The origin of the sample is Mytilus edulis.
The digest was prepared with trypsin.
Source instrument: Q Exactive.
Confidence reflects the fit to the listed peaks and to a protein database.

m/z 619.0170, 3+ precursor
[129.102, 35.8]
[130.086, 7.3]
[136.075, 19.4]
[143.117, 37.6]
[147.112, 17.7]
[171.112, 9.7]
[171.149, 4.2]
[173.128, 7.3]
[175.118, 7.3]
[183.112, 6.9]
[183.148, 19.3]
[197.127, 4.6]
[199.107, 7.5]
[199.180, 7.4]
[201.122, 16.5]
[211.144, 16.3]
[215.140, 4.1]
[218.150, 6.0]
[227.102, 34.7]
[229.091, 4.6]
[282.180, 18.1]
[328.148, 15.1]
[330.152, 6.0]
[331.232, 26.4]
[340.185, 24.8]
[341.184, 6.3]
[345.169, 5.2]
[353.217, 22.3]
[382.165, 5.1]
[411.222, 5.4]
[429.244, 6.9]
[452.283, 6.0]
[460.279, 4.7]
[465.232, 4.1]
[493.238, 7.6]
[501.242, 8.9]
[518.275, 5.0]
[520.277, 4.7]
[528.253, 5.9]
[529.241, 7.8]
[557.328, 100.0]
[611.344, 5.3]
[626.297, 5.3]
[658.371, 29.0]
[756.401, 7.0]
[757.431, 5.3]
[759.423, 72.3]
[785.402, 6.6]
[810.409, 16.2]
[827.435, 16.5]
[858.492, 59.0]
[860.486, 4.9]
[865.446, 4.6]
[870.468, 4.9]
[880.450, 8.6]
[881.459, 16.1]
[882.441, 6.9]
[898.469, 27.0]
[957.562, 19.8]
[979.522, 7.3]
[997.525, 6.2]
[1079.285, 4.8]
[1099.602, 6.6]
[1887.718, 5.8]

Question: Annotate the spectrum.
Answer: 147.112: y1 +K, 218.150: y2 +A, 331.232: y3 +I, 460.279: y4 +E, 557.328: y5 +P, 658.371: y6 +T, 759.423: y7 +T, 858.492: y8 +V, 957.562: y9 +V, 757.431: y15++, 171.112: b2 +GI, 756.401: b8, 827.435: b9 +A, 898.469: b10 +A, 129.102: y1-H2O, 130.086: y1-NH3, 201.122: y2-NH3, 382.165: b5-NH3, 528.253: b6-H2O, 529.241: b6-NH3, 626.297: b7-NH3, 810.409: b9-NH3, 881.459: b10-NH3, 979.522: b11-H2O, 143.117: a2, 183.148: PL-CO internal, 199.107: TP internal, 211.144: PL internal, 227.102: PE internal, 229.091: GNG internal, 282.180: PLA internal, 328.148: TPE internal, 340.185: PEI internal, 353.217: PLAA internal, 411.222: PEIA internal, 452.283: PLAAV internal

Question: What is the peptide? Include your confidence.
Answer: GIGNGFPLAAVVTTPEIAK, firm